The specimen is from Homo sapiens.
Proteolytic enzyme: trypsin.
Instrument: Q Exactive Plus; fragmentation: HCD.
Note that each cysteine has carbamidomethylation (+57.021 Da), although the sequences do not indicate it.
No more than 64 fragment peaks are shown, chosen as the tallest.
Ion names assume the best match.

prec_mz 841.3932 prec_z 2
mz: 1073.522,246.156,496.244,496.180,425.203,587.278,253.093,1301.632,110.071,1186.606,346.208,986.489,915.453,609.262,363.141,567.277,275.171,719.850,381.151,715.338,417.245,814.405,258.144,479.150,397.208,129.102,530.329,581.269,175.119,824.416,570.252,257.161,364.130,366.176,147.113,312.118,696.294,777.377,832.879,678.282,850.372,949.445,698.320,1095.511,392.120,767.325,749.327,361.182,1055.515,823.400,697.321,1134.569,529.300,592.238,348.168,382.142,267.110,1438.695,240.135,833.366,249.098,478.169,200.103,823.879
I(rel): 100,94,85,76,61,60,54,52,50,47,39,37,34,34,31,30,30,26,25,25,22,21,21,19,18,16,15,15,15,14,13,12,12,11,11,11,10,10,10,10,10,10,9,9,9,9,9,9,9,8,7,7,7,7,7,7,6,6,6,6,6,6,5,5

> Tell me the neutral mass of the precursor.
The value is 1680.772 Da, the product of (m/z − 1.00728) and 2.

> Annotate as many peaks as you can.
110.071 -> immonium H, 175.119 -> y1, 246.156 -> y2, 249.098 -> internal EH-H2O, 253.093 -> internal HD, 267.110 -> internal EH, 361.182 -> y3, 363.141 -> b3-H2O, 366.176 -> internal HDI, 381.151 -> b3, 478.169 -> b4-H2O, 479.150 -> b4-NH3, 496.180 -> b4, 570.252 -> y5-NH3, 581.269 -> a5, 587.278 -> y5, 592.238 -> b5-NH3, 609.262 -> b5, 678.282 -> b6-H2O, 696.294 -> b6, 697.321 -> y6-H2O, 715.338 -> y6, 719.850 -> y13^2, 749.327 -> b7-H2O, 767.325 -> b7, 814.405 -> y7, 832.879 -> precursor-NH3^2, 850.372 -> b8-H2O, 915.453 -> y8, 949.445 -> b9-H2O, 986.489 -> y9, 1055.515 -> y10-H2O, 1073.522 -> y10, 1095.511 -> b10, 1186.606 -> y11, 1301.632 -> y12, 1438.695 -> y13

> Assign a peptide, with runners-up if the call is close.
NEHDISATVQPEDAR
Reliability: 0.99
Next best: none

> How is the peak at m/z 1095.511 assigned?
At m/z 1095.511 the ion is b10, which denotes the first 10 residues (NEHDISATVQ), charge 1+.

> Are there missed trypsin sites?
None were missed.

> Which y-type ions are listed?
y1, y2, y3, y5, y6, y7, y8, y9, y10, y11, y12 and y13.